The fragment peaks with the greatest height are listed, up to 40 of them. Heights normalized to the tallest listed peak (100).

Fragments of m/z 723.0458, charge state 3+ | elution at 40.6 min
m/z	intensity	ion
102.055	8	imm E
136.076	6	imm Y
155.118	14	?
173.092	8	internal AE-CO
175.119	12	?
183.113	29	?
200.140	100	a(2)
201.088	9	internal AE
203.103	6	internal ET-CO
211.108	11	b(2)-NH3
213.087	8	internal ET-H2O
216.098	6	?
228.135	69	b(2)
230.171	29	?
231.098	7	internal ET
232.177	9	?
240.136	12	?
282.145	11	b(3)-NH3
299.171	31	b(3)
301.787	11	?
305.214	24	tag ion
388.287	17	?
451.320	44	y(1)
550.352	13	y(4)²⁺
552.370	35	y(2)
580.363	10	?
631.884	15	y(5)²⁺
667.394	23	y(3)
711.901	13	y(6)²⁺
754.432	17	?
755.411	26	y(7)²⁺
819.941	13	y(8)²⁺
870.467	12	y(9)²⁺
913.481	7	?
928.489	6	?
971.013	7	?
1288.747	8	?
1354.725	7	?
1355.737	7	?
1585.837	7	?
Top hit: NLAETESC[Carbamidomethyl]YK[TMTpro]DTK[TMTpro] - 0.99
Mods: carbamidomethylation on C8, a TMTpro tag on K10 and a TMTpro tag on K13
Formula: C80[13C]14H153N19[15N]4O32S
Calculated monoisotopic mass: 2166.1124 Da
Precursor mass error: +1.5 ppm
Share of listed intensity explained: 69%
Backbone bonds with an ion: 11 of 12
Stretches of unproven order: N1-L2

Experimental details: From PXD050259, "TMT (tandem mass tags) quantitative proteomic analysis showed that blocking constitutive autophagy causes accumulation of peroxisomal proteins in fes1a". The origin of the sample is Arabidopsis thaliana. Digestion was done with trypsin. Spectra were recorded on Q Exactive HF using HCD fragmentation.